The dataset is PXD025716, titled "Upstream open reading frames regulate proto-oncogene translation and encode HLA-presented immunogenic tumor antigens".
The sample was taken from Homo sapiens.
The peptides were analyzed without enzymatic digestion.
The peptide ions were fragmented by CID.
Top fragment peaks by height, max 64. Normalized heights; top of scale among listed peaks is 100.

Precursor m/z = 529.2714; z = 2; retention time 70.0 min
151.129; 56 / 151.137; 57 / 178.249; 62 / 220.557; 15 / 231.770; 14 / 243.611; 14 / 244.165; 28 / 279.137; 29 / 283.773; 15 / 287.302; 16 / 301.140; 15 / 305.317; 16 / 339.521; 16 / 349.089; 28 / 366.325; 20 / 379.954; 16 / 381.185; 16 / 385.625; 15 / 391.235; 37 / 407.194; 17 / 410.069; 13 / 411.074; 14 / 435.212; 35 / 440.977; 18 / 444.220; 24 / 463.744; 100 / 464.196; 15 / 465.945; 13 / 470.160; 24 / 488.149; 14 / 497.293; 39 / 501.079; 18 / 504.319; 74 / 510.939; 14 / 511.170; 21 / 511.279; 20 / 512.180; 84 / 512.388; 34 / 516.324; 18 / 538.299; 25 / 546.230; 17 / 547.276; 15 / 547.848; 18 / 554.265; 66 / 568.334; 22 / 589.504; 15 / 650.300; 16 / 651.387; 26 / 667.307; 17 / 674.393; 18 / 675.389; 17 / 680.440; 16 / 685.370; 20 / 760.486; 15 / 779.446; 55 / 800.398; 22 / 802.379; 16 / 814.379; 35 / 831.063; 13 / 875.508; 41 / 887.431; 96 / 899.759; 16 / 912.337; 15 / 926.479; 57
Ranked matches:
* GLSDFFFPK | 0.99
Modifications: none
Precursor mass error: +0.2 ppm
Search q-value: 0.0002
Organism: Homo sapiens
Observed mass: 1056.528 Da
Annotated peaks:
| m/z | ion |
|---|---|
| 244.165 | y2 |
| 391.235 | y3 |
| 435.212 | y7-H2O++ |
| 444.220 | y7++ |
| 538.299 | y4 |
| 667.307 | b6 |
| 685.370 | y5 |
| 800.398 | y6 |
| 814.379 | b7 |
| 887.431 | y7 |